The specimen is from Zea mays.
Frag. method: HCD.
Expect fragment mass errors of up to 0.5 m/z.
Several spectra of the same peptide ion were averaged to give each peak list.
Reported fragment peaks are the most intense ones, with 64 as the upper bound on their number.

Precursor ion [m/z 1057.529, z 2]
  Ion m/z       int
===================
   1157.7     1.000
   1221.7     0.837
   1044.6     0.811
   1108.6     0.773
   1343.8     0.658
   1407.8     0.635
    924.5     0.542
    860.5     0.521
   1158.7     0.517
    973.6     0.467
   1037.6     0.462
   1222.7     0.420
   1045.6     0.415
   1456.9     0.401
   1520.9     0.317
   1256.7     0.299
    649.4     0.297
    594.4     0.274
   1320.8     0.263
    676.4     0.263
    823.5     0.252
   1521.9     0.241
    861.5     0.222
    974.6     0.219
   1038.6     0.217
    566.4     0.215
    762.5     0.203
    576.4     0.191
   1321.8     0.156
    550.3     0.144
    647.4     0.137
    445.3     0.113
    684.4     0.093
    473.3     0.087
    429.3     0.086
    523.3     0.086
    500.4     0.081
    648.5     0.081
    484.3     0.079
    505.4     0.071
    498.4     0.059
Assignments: 676.4 y6; 823.5 y7 +M[Oxidation]; 924.5 y8 +T; 1037.6 y9 +L; 1108.6 y10 +A; 1221.7 y11 +L; 1320.8 y12 +V; 1407.8 y13 +S; 1520.9 y14 +L; 594.4 b5; 473.3 y4-NH3; 576.4 b5-H2O; 566.4 a5; 1038.6 y9 M+1; 1222.7 y11 M+1; 1321.8 y12 M+1; 1521.9 y14 M+1
Top hit: YMADILSVLALTM[Oxidation]SVEGER
Confidence in the match: confident, 99%
Close rivals: none
Modified residues: oxidation on M13 | Chemical formula: C91H152N22O31S2 | Explained intensity: 47% | Backbone bonds with an ion: 9 of 18 | Order not fixed by the main ion series: Y1-I5, S14-R19